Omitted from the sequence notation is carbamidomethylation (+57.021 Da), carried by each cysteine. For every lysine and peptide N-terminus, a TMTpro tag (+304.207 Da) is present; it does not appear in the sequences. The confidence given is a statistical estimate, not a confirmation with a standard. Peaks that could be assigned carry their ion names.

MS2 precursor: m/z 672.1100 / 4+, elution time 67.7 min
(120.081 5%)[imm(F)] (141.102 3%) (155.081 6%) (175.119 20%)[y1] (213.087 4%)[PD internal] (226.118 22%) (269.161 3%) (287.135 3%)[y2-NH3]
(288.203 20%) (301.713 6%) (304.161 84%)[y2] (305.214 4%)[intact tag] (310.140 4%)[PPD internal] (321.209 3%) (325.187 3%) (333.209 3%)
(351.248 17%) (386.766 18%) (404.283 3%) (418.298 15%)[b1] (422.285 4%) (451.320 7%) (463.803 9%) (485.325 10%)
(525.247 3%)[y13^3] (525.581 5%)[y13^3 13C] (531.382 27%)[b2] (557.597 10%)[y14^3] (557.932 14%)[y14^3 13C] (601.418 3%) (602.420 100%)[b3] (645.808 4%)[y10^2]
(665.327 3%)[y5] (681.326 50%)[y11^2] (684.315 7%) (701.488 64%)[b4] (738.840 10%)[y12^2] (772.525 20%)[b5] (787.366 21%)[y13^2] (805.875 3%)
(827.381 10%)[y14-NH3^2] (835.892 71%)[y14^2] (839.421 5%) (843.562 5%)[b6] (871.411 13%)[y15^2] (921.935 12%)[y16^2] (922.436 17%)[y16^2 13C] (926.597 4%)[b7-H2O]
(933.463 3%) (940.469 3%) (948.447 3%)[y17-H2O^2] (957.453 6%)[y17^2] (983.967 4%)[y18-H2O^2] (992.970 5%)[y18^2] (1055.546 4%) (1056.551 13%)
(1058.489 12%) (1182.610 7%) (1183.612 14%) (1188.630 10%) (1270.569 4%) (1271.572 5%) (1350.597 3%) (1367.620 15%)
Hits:
1) LLAVAATAPPDAPNREEVFDER	confident, 99%
Modifications: only the fixed ones; Error: +0.5 ppm; Share of listed intensity explained: 72%; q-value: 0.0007; Taxon: Mus musculus; Precursor neutral mass: 2684.411 Da

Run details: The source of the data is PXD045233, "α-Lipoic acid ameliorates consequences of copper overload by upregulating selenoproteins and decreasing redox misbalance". Origin (species): Mus musculus. Sample details: strain: 3T3-L1; material: preadipocytes; method: TMTpro labelling, no fractionation. The protease here was trypsin. The experiment used HCD for fragmentation.